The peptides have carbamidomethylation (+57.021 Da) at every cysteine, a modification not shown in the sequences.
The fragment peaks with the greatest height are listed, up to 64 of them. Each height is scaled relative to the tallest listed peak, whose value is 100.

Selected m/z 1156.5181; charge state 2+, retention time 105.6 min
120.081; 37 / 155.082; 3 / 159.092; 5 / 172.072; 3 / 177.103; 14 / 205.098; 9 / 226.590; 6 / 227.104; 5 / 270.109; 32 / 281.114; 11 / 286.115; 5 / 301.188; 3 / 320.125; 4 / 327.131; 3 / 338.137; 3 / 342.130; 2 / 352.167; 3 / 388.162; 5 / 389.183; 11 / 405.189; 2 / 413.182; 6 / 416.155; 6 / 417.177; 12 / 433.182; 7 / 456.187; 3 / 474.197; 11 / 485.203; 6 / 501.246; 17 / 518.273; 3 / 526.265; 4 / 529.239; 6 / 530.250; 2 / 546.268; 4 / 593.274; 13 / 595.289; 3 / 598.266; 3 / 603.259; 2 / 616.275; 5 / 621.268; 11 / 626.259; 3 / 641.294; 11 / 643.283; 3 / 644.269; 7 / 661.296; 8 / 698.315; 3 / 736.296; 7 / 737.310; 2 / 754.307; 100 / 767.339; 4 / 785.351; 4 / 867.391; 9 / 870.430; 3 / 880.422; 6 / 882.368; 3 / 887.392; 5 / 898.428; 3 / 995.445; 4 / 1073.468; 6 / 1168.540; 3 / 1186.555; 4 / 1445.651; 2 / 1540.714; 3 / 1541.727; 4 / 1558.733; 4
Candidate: GGGNFLDPEWLDGSLPGDFGFD, 0.99
Precursor error: +6.4 ppm; Explained intensity: 78%; Backbone bonds with an ion: 13 of 21; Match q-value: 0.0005; Termini: one end was not made by the enzyme; Order not fixed by the main ion series: P8-E9, D12-S14, P16-D18, F21-D22
Fragment annotation: 281.11 y2 | 338.14 y3 | 485.20 y4 | 754.31 y7 | 867.39 y8 | 172.07 b3 | 286.12 b4 | 433.18 b5 | 546.27 b6 | 661.30 b7 | 887.39 b9 | 1073.47 b10 | 1186.56 b11 | 1558.73 b15 | 320.13 y3-H2O | 736.30 y7-H2O | 416.16 b5-NH3 | 529.24 b6-NH3 | 643.28 b7-H2O | 644.27 b7-NH3 | 1168.54 b11-H2O | 1540.71 b15-H2O | 405.19 a5 | 518.27 a6 | 155.08 PG internal | 177.10 FG-CO internal | 205.10 FG internal | 227.10 PE internal | 270.11 PGD internal | 342.13 DPE internal | 352.17 FGF internal | 413.18 PEW internal | 417.18 PGDF internal | 474.20 PGDFG internal | 526.27 PEWL internal | 621.27 PGDFGF internal | 641.29 PEWLD internal | 698.32 PEWLDG internal | 120.08 F immonium | 159.09 W immonium | 1541.73 b15-H2O isotope

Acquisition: Material from Arabidopsis thaliana was analysed. The digestion used trypsin. For these measurements the instrument was Orbitrap Exploris 240 and fragmentation was done by HCD.